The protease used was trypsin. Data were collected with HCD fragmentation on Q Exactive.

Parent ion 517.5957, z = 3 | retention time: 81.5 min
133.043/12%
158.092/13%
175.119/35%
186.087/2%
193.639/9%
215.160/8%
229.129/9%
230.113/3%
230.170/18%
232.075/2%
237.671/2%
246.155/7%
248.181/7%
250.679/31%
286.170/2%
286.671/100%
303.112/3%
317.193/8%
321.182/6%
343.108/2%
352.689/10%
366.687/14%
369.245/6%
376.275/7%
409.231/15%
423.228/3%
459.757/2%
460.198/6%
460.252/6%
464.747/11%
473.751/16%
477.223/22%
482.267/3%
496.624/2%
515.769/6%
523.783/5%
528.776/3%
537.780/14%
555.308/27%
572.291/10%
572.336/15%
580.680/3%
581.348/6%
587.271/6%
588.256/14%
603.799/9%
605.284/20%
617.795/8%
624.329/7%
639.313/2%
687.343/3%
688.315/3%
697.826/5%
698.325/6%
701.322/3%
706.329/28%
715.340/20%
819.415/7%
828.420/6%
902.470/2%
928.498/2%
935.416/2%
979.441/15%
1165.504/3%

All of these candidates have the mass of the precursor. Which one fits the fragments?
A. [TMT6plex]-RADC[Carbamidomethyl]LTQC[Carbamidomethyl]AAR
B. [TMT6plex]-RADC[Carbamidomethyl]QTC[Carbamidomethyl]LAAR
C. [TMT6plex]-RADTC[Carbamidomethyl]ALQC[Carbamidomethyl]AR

It's A: [TMT6plex]-RADC[Carbamidomethyl]LTQC[Carbamidomethyl]AAR.

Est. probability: 0.99
Peak annotations:
133.043: C(cam) immonium
158.092: y1-NH3
175.119: y1
193.639: b1^2
229.129: y2-NH3
230.113: int TQ
230.170: tag ion
232.075: int C[Carbamidomethyl]A
246.155: y2
286.671: b3^2
303.112: int C[Carbamidomethyl]AA
317.193: y3
366.687: b4^2
423.228: b5^2
460.198: y4-NH3
464.747: b6-H2O^2
473.751: b6^2
477.223: y4
528.776: b7-H2O^2
537.780: b7^2
555.308: b3-NH3
572.336: b3
588.256: y5-NH3
605.284: y5
617.795: b8^2
688.315: y6-H2O
706.329: y6
715.340: b4-NH3
819.415: y7
828.420: b5-NH3
979.441: y8
1165.504: y10